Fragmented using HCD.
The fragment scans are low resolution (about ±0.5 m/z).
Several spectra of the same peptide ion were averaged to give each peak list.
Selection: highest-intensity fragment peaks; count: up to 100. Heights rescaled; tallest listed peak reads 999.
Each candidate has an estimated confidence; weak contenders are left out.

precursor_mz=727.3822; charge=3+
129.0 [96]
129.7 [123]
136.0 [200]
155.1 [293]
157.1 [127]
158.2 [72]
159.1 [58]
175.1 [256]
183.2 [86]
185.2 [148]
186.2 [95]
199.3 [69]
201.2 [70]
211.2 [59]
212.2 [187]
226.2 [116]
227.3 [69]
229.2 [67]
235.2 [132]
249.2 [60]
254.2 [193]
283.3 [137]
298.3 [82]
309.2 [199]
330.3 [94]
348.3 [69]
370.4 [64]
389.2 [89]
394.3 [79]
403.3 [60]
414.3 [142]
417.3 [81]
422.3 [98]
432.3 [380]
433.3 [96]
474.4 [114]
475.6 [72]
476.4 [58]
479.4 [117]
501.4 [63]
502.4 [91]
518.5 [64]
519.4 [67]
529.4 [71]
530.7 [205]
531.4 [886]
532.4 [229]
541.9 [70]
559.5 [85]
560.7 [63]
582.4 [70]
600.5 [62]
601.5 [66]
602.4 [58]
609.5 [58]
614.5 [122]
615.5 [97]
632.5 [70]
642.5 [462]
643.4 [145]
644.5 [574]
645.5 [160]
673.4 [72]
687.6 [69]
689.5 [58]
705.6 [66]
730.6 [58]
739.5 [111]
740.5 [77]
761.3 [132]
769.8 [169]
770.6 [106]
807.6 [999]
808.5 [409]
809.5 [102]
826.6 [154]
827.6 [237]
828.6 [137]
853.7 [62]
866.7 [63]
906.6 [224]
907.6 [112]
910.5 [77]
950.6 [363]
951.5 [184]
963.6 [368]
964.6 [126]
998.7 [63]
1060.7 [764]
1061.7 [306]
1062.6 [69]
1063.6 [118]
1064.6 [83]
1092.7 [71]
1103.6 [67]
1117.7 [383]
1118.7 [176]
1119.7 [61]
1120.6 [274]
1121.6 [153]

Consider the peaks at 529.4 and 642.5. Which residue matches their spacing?
The interval measures 113.1 and matches leucine or isoleucine (L/I), residue mass 113.1.

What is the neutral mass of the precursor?
M = (m/z − 1.00728) × 3 = 2179.125 Da.

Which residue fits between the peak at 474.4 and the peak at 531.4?
The gap comes to 57.0. The residue that fits is glycine (G), residue mass 57.0.

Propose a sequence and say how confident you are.
MYHPLPPNLGPGVYLGAVER - confident, 99%

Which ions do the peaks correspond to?
y1+ at 175.1, b6++ at 370.4, y3+ at 403.3, b3-H2O+ at 414.3, b3+ at 432.3, b3+ isotope at 433.3, y4+ at 474.4, b4+ at 529.4, y5+ at 531.4, y11++ at 559.5, b11++ at 609.5, b5+ at 642.5, b5+ isotope at 643.4, y6+ at 644.5, y6+ isotope at 645.5, b13++ at 687.6, b6+ at 739.5, y7+ at 807.6, y7+ isotope at 808.5, y16++ at 826.6, y8+ at 906.6, y8+ isotope at 907.6, b8+ at 950.6, b8+ isotope at 951.5, y9+ at 963.6, y9+ isotope at 964.6, y10+ at 1060.7, y10+ isotope at 1061.7, b9+ at 1063.6, b9+ isotope at 1064.6, b10-NH3+ at 1103.6, y11+ at 1117.7, y11+ isotope at 1118.7, b10+ at 1120.6, b10+ isotope at 1121.6

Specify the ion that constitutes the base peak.
The ion y7+ gives the peak at m/z 807.6; it corresponds to the last 7 residues (YLGAVER), charge 1+.

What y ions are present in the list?
y1, y3, y4, y5, y6, y7, y8, y9, y10, y11 and y16.